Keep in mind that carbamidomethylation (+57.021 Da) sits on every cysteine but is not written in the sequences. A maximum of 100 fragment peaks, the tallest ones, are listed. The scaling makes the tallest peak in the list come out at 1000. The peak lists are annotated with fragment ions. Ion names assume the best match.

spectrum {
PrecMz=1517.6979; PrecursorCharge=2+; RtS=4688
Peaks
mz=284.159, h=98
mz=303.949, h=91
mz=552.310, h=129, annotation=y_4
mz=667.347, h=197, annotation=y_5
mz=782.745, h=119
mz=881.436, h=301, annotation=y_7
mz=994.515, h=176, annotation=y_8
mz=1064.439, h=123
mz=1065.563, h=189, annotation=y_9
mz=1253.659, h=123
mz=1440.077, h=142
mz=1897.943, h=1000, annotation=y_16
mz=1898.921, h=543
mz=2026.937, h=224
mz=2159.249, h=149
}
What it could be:
1. AVYDNMNEAEPMDQFTLAIVDDLTYR | low, 60%

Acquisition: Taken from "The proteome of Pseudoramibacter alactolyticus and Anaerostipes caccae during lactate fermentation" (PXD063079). The study covers Anaerostipes caccae and Pseudoramibacter alactolyticus. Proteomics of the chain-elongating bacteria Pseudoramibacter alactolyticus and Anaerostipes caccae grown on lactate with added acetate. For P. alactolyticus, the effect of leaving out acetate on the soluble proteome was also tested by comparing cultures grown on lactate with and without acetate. Experimental condition: material: cells; time: mid-exponential phase. The peptides result from digestion with trypsin. Fragmentation: HCD; instrument: Q Exactive.